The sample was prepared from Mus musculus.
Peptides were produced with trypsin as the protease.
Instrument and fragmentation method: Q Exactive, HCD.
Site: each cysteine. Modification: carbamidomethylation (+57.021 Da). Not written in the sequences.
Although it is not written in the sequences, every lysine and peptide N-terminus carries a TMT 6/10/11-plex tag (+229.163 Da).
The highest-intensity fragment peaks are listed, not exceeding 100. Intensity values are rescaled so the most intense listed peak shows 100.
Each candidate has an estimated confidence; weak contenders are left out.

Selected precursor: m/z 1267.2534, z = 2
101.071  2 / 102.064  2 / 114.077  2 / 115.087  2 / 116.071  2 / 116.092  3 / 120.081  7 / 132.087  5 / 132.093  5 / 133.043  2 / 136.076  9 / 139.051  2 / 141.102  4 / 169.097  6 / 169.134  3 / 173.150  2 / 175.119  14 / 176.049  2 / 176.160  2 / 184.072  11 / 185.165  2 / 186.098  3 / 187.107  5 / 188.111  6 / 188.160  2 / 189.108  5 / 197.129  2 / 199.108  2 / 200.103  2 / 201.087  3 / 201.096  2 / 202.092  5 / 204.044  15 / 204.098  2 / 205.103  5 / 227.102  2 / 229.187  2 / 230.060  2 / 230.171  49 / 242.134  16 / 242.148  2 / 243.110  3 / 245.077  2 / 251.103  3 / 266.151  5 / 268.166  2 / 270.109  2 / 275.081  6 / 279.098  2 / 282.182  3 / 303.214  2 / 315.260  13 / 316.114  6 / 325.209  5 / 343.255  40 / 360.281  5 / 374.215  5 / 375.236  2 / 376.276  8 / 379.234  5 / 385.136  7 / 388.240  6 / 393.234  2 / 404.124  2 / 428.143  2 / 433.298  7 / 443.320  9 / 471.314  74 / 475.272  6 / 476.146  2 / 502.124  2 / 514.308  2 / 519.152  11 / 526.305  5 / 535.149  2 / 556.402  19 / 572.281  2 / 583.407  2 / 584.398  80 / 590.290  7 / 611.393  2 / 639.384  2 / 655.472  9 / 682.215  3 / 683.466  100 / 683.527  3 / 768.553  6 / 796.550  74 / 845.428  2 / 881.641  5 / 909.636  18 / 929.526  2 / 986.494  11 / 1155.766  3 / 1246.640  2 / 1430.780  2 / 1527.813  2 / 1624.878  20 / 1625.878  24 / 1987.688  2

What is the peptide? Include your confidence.
#1 LQLVLLPPALFIPAVESEAQR [confident, 99%]

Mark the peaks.
* 101.071 = immonium Q
* 120.081 = immonium F
* 141.102 = internal PA-CO
* 169.097 = internal PA
* 175.119 = y1
* 200.103 = internal AQ
* 201.087 = internal EA
* 230.171 = tag ion
* 266.151 = internal PPA
* 268.166 = internal PAV
* 282.182 = internal PAL
* 315.260 = a1
* 343.255 = b1
* 374.215 = y3
* 379.234 = internal LPPA
* 443.320 = a2
* 471.314 = b2
* 526.305 = internal PPALF
* 556.402 = a3
* 572.281 = y5-H2O
* 584.398 = b3
* 590.290 = y5
* 639.384 = internal PPALFI
* 655.472 = a4
* 683.466 = b4
* 768.553 = a5
* 796.550 = b5
* 881.641 = a6
* 909.636 = b6
* 986.494 = y9
* 1246.640 = y11
* 1527.813 = y14
* 1624.878 = y15
* 1625.878 = y15 isotope

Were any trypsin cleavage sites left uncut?
No missed sites.